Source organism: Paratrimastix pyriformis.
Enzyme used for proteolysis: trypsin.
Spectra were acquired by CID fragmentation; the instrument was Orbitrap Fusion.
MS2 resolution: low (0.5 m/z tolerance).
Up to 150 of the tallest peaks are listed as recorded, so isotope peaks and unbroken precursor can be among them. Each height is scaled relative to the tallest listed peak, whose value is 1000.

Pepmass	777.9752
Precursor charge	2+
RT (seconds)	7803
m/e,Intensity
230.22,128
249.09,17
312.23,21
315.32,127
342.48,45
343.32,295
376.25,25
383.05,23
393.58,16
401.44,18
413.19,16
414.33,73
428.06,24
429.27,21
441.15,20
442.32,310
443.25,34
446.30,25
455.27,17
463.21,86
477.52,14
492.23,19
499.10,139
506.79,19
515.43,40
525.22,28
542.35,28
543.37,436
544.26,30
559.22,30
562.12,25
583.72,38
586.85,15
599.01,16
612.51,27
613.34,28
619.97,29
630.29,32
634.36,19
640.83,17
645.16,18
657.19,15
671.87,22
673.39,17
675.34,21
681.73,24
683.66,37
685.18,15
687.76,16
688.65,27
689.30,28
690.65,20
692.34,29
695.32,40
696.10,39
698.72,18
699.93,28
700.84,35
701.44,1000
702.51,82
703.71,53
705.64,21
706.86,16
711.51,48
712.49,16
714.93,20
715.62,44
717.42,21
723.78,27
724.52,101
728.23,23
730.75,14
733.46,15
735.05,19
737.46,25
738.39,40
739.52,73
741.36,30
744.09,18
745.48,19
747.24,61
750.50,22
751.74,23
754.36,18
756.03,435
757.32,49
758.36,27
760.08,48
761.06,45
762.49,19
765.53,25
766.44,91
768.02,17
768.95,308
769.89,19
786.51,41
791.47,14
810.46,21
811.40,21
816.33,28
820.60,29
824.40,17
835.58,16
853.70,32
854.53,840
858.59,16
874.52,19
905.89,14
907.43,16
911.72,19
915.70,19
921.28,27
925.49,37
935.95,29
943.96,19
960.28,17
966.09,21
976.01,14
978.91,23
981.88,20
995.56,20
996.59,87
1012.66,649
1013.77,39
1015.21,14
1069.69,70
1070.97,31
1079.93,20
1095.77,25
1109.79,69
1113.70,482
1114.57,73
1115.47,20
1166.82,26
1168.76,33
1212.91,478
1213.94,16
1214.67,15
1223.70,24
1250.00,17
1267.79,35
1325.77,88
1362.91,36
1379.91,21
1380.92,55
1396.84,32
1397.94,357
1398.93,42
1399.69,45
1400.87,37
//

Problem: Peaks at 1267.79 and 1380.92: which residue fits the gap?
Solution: The match is leucine or isoleucine (L/I): gap 113.13, residue mass 113.08.

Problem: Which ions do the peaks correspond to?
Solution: 315.32 a1, 343.32 b1, 414.33 a2, 442.32 b2, 443.25 b2 M+1, 446.30 y4, 515.43 a3, 542.35 y5-NH3, 543.37 b3, 544.26 b3 M+1, 701.44 y7, 702.51 y7 M+1, 711.51 a5, 739.52 b5, 768.95 parent-H2O++, 854.53 b6, 925.49 b7, 996.59 b8, 1012.66 y10, 1013.77 y10 M+1, 1109.79 b9, 1113.70 y11, 1114.57 y11 M+1, 1166.82 b10, 1212.91 y12, 1213.94 y12 M+1, 1267.79 b11, 1362.91 b12-H2O, 1380.92 b12

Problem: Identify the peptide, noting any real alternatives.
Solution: (tmt)-LVTPVDAALGTLR
Certainty: 0.99